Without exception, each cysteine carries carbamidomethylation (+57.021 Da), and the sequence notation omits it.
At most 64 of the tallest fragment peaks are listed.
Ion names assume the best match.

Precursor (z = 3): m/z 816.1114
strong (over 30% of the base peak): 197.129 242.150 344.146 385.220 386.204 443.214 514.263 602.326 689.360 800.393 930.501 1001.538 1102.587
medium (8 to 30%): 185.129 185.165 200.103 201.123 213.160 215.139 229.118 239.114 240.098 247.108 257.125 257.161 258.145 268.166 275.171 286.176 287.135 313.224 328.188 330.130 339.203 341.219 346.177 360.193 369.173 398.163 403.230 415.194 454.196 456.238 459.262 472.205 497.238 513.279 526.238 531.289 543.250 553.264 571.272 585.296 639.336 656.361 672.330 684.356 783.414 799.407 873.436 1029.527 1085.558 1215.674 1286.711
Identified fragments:
275.171: y2 +QK
403.230: y3 +Q
531.289: y4 +Q
602.326: y5 +A
689.360: y6 +S
930.501: y8 +IQ
1001.538: y9 +A
1102.587: y10 +T
1215.674: y11 +L
1286.711: y12 +A
242.150: b3 +GAL
341.219: b4 +V
571.272: b6 +DD
684.356: b7 +I
257.161: y2-H2O
258.145: y2-NH3
385.220: y3-H2O
386.204: y3-NH3
513.279: y4-H2O
514.263: y4-NH3
585.296: y5-NH3
672.330: y6-NH3
799.407: y7-H2O
800.393: y7-NH3
1085.558: y10-NH3
553.264: b6-H2O
1029.527: b10-H2O
313.224: a4
656.361: a7
185.129: int AL
185.165: int LV-CO
197.129: int TI-H2O
200.103: int AQ
201.123: int DI-CO
213.160: int LV
215.139: int TI
229.118: int DI
257.125: int QQ
268.166: int TIA-H2O
286.176: int TIA
287.135: int QSA
328.188: int LVD
330.130: int VDD
344.146: int DDI
415.194: int QSAQ
443.214: int LVDD
Possible sequences:
- GALVDDIVYTIALTAIQSAQQQK - confident, 99%
Error: +0.4 ppm
Bond coverage: 14 of 22
Neutral mass: 2445.312 Da

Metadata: Cleaved with trypsin.